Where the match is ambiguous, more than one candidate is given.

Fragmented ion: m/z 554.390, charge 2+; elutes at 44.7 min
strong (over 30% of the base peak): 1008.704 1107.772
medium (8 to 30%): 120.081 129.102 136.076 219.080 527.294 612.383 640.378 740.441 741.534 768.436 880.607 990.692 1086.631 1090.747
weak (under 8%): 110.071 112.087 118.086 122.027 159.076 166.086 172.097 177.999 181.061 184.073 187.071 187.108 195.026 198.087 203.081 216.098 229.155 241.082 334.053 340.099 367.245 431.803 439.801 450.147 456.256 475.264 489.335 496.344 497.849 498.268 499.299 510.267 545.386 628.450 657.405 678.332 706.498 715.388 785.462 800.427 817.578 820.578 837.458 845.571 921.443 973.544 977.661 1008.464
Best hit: LPRLIIRKV
Probability correct: 99%
Elemental formula: C52H98N16O10; Calculated mass: 1106.7652 Da; Explained intensity: 37%; Cleavages seen: 6 of 8; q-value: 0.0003; Protein: Recombining binding protein suppressor of hairless (RBPJ, Q06330); Residues: 259-267; Taxon: Homo sapiens; Measured neutral mass: 1106.765 Da
Fragment annotation:
- immonium R-NH3, 112.087
- y1, 118.086
- y2-NH3, 229.155
- b3, 367.245
- b7++, 431.803
- y8-NH3++, 489.335
- y8++, 497.849
- precursor-H2O++, 545.386
- y5, 628.450
- b6, 706.498
- y6, 741.534
- b7-NH3, 845.571
- y7-NH3, 880.607
- y8-NH3, 977.661
- b8, 990.692
- precursor, 1107.772

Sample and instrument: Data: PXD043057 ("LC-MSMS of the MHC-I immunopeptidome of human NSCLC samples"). Species sampled: Homo sapiens. No protease was added before measurement. Spectra from orbitrap.